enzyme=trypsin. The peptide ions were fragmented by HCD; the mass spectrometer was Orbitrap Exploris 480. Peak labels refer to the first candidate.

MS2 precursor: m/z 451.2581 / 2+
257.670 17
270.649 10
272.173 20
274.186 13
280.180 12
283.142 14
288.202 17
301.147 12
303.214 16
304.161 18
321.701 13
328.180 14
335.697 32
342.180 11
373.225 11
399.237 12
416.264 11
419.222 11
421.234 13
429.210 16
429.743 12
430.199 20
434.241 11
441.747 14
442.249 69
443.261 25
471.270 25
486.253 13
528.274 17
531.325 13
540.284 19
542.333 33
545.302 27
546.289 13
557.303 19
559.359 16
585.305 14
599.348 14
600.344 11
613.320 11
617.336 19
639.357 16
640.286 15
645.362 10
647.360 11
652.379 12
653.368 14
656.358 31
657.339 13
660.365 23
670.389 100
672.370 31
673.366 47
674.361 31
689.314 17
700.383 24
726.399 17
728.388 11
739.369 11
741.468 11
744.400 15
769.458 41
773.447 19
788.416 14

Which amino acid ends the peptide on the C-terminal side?
Residue: asparagine (N).

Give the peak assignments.
mz,ion
546.289,y5
443.261,b5
542.333,b6
670.389,b7
335.697,b7^2
769.458,b8
342.180,y3-H2O
528.274,y5-H2O
585.305,y6-H2O
652.379,b7-H2O
653.368,b7-NH3
741.468,a8
442.249,precursor-H2O^2

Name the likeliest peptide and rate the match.
* IKGGSVQVN - 98%

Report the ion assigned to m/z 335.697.
Peak at m/z 335.697, assigned b7^2: the first 7 residues (IKGGSVQ), charge 2+.

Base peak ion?
The identity of the m/z 670.389 peak is b7: the first 7 residues (IKGGSVQ), charge 1+.

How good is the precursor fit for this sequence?
Taking 451.2587 as the calculated m/z, the error equals -1.4 ppm.

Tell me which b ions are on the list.
b5, b6, b7 and b8.